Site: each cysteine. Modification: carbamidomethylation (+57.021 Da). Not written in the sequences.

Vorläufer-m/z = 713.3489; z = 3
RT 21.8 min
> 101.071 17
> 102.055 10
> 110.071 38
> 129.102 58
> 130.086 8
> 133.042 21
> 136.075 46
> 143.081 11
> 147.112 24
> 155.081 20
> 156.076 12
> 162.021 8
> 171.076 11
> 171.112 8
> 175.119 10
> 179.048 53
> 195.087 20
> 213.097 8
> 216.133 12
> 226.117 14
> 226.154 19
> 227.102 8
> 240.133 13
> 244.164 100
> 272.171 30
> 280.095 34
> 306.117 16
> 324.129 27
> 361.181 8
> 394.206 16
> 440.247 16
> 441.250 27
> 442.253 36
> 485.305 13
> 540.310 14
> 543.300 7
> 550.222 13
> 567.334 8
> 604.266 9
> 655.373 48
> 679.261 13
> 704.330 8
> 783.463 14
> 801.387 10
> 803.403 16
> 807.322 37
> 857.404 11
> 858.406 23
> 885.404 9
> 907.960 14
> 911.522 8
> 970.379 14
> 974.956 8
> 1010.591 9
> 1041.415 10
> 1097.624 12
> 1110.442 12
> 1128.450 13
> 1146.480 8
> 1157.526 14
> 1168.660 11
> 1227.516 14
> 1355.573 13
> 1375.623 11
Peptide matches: {"HGEPEEQYASVQKPGASVPK": "90%"}
Modifications: none
Elemental formula: C93H144N26O32
Calculated mass: 2137.0440 Da
Matched intensity: 59%
Bonds covered: 13 of 19
Protein match: Uncharacterized protein LOC116304196 (LOC116304196, A0A6P8IS77)
Assignments:
101.071 imm Q
102.055 imm E
110.071 imm H
129.102 y1-18
130.086 y1-17
136.075 imm Y
147.112 y1
155.081 int PG
195.087 b2
226.117 int PGA
226.154 y2-18
227.102 int EP
244.164 y2
306.117 b3-18
324.129 b3
540.310 y6-18
550.222 b5
655.373 y7
679.261 b6
783.463 y8
807.322 b7
907.960 y17(2+)
911.522 y9
970.379 b8
1010.591 y10
1041.415 b9
1097.624 y11
1110.442 b10-18
1128.450 b10
1168.660 y12
1227.516 b11
1355.573 b12

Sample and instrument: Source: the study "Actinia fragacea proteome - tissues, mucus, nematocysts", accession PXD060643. In terms of species, the sample is from Actinia fragacea. The peptides result from digestion with trypsin. Tandem mass spectra were obtained on Q Exactive HF by means of HCD fragmentation.